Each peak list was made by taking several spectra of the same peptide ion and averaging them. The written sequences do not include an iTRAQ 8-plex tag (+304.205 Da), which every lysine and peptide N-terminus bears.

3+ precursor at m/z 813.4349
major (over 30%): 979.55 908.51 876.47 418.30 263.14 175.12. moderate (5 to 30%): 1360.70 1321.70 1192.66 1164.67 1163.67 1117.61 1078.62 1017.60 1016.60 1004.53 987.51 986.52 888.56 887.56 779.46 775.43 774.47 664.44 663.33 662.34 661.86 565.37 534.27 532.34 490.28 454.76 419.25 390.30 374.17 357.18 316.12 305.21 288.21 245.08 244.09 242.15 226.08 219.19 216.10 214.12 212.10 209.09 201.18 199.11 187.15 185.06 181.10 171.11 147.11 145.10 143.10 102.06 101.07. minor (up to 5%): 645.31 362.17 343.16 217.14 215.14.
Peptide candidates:
#1 IFVDEAVNELQTIQDMLR: 99%
PTMs: only the fixed ones
Share of listed intensity explained: 67%
Protein match: Ribosomal protein uL3 glutamine methyltransferase (prmB, P39199)
Organism: Escherichia coli
Residues whose order the peaks leave open: T12-I13
Identified fragments: y1 = 175.12, y2 = 288.21, y3 = 419.25, y4 = 534.27, y5 = 662.34, y7 = 876.47, y8 = 1004.53, y9 = 1117.61, y11 = 1360.70, b1 = 418.30, b2 = 565.37, b3 = 664.44, b4 = 779.46, b5 = 908.51, b6 = 979.55, b7 = 1078.62, b8 = 1192.66, b9 = 1321.70, y5-NH3 = 645.31, y8-H2O = 986.52, y8-NH3 = 987.51, a1 = 390.30, a8 = 1164.67, int(AV) = 171.11, int(TI-CO) = 187.15, int(VN) = 214.12, int(TI) = 215.14, int(NE-CO) = 216.10, int(NE-H2O) = 226.08, int(LQ) = 242.15, int(NE) = 244.09, int(DE) = 245.08, int(DEA) = 316.12, int(VNE) = 343.16, int(NEL) = 357.18, int(FVD) = 362.17, imm Q = 101.07, imm E = 102.06, cleaved tag = 305.21

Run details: The specimen is from Escherichia coli. MS/MS fragmentation: HCD.